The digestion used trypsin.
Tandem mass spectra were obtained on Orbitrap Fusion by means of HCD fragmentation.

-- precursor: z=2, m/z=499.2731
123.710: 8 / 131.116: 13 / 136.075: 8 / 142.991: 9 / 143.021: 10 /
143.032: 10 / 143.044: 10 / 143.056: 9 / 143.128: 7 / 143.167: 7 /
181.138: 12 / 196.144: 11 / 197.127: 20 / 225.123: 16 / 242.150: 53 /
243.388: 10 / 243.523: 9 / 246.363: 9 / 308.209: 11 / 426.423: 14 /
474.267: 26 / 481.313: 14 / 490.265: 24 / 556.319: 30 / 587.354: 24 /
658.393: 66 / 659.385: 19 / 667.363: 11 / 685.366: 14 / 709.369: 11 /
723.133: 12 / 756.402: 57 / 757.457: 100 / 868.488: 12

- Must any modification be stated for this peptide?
  Modified: yes (a heavy SILAC label on R8).

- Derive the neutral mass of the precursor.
  996.532 Da, obtained as 2 × (m/z − 1.00728).

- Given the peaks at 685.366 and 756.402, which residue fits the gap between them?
  They sit 71.036 apart, and that matches alanine (A) (residue mass 71.037).

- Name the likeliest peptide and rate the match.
  * QLAEDFLR(+6) - 99%

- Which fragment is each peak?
  756.40 -> y6 | 242.15 -> b2 | 556.32 -> y4 | 490.27 -> precursor-H2O 2+ | 225.12 -> b2-NH3 | 685.37 -> y5 | 181.14 -> y1 | 667.36 -> y5-H2O

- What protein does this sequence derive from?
  Probable ATP-dependent RNA helicase DDX17 (DDX17, Q92841), residues 365 to 372.

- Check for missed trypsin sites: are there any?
  Zero missed sites.

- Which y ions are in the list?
  y1, y4, y5 and y6.